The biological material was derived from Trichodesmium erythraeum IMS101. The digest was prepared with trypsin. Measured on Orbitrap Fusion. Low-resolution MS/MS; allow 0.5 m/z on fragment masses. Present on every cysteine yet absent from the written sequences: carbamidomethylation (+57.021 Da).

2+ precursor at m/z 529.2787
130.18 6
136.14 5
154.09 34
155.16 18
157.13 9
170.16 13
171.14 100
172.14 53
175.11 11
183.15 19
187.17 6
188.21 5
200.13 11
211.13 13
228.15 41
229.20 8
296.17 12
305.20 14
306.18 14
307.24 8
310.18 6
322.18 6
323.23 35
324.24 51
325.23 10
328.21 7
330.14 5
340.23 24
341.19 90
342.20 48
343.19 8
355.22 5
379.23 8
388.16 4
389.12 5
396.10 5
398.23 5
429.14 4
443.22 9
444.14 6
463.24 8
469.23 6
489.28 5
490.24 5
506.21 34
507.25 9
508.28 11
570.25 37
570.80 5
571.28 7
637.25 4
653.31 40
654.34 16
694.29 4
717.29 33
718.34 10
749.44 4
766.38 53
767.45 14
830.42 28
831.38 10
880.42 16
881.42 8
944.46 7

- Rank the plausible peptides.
  LNLFTM(ox)FR
Confidence in the match: confident, 99%
Also possible: none

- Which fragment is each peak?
  b3+ (341.19), b3-NH3+ (324.24), b2+ (228.15), y4+ (570.25), b3-H2O+ (323.23), y5+ (717.29), y6+ (830.42), y2-NH3+ (305.20), b2-NH3+ (211.13), a2+ (200.13), y1+ (175.11), y6+ isotope (831.38), y1-H2O+ (157.13), y7+ (944.46), y3+ (469.23), y2+ (322.18)

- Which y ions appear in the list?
  y1, y2, y3, y4, y5, y6 and y7.

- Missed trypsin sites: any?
  Zero.